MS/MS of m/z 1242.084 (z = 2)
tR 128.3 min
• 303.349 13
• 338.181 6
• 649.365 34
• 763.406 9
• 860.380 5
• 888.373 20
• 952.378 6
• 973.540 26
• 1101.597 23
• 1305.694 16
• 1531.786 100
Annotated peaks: {"y2": 338.181, "y5": 649.365, "y6": 763.406, "y8": 973.540, "y10": 1101.597, "y12": 1305.694, "y14": 1531.786, "b9": 952.378, "b9-CH4SO": 888.373}
Candidates:
  LM[Oxidation]DDAM[Oxidation]SGVPEGFGAPINPTIYR | high, 90%
Mods: oxidation on M2 and oxidation on M6
Formula: C108H167N27O36S2
Matched intensity: 93%
Protein: DUF505 domain-containing protein (NAMH_1115, B9LA53)
Observed mass: 2482.153 Da

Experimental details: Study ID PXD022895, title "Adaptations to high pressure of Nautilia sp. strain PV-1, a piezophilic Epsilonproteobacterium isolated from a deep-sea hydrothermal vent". Sampled organism(s): Nautilia sp. PV-1. The sample: strain: PV-1; material: cells; genome: NZ_CP026530. Digestion enzyme: trypsin. Recorded on Q Exactive HF.